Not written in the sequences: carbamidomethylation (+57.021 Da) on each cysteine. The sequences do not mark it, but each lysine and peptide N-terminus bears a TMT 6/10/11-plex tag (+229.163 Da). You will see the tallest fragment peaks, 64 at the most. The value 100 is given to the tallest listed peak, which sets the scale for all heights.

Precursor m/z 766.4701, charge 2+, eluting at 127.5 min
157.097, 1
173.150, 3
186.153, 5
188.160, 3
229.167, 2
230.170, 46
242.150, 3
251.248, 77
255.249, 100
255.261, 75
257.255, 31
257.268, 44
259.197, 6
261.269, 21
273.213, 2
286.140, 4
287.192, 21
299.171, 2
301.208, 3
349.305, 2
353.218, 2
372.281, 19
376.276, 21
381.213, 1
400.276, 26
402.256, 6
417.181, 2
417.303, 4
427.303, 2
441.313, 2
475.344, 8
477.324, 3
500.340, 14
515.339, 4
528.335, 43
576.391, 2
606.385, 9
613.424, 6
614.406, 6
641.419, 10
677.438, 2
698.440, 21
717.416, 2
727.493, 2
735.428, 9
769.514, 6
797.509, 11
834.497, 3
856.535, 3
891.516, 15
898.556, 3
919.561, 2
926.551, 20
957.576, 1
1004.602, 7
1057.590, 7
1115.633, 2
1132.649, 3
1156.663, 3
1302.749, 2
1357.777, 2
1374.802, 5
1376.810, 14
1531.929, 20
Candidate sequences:
1. GLQIGVEMVK, probability 0.99
Modifications: only the fixed ones
Chemical formula: C63[13C]8H124N14[15N]2O18S
Theoretical neutral mass: 1530.9209 Da
Mass error: +3.1 ppm
Intensity explained: 45%
Cleavages seen: 9 of 9
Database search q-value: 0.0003
Observed mass: 1530.926 Da
Fragment ions:
tag ion 230.170
b3 528.335
b2 400.276
b5 698.440
b1 287.192
y1 376.276
precursor 1531.929
b7 926.551
a2 372.281
y6 891.516
a3 500.340
b6 797.509
b4 641.419
y3 606.385
y4 735.428
y2 475.344
b8 1057.590
y7 1004.602
a4 613.424
a6 769.514
a1 259.197
int(GVE) 286.140
a7 898.556
b9 1156.663
y5 834.497
int(QIG) 299.171
int(GVEM) 417.181
y8-NH3 1115.633
y4-H2O 717.416

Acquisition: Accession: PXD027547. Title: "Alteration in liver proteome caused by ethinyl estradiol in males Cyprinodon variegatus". The origin of the sample is Cyprinodon variegatus. Experimental condition: run type: fraction series; material: liver; sex: male; TMT mix: 5 ethinyl estradiol 100 ng/L pools and 5 solvent control (DMSO) pools; time: 7 days exposure. Enzyme: trypsin. Spectra were acquired on LTQ Orbitrap Elite.